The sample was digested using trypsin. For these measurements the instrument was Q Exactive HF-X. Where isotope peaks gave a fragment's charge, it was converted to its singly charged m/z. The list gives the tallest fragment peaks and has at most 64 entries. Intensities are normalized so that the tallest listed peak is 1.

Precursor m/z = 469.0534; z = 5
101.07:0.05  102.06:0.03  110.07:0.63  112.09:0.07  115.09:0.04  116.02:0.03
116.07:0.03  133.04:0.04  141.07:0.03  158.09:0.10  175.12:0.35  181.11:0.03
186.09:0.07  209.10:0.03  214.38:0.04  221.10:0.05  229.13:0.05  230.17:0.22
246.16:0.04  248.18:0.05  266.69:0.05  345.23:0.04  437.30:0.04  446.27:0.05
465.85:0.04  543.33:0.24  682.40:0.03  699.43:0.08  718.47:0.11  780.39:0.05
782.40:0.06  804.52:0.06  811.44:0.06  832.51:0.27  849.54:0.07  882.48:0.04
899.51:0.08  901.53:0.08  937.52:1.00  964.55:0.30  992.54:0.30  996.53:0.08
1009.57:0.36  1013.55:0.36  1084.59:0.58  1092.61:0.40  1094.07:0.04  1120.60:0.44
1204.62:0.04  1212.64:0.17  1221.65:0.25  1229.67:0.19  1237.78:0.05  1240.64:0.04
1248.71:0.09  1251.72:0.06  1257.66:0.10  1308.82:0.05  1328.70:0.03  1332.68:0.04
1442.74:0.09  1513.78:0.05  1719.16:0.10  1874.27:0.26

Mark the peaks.
101.07: Q immonium | 102.06: E immonium | 110.07: H immonium | 112.09: R-NH3 immonium | 133.04: C(cam) immonium | 158.09: y1-NH3 | 175.12: y1 | 181.11: HA-CO internal | 186.09: AN internal | 209.10: HA internal | 229.13: y2-NH3 | 230.17: cleaved tag | 246.16: y2 | 345.23: y3 | 446.27: y4 | 543.33: y5 | 682.40: y6-NH3 | 699.43: y6 | 718.47: b2 | 804.52: a3 | 811.44: y7-NH3 | 832.51: b3 | 882.48: y8-NH3 | 899.51: y8 | 964.55: a4 | 992.54: b4 | 996.53: y9-NH3 | 1013.55: y9 | 1084.59: y10 | 1092.61: a5 | 1120.60: b5 | 1204.62: y11-NH3 | 1221.65: y11 | 1229.67: a6 | 1240.64: b6-NH3 | 1257.66: b6 | 1328.70: b7 | 1332.68: y12-NH3 | 1442.74: b8 | 1513.78: b9

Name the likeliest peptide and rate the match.
(tmt)-MK(tmt)NC(cam)QHANAERPTVAR (prob. 0.99)

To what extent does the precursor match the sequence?
Error in ppm: -0.1 (calculated m/z 469.0535).

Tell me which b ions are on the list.
b2, b3, b4, b5, b6, b7, b8 and b9.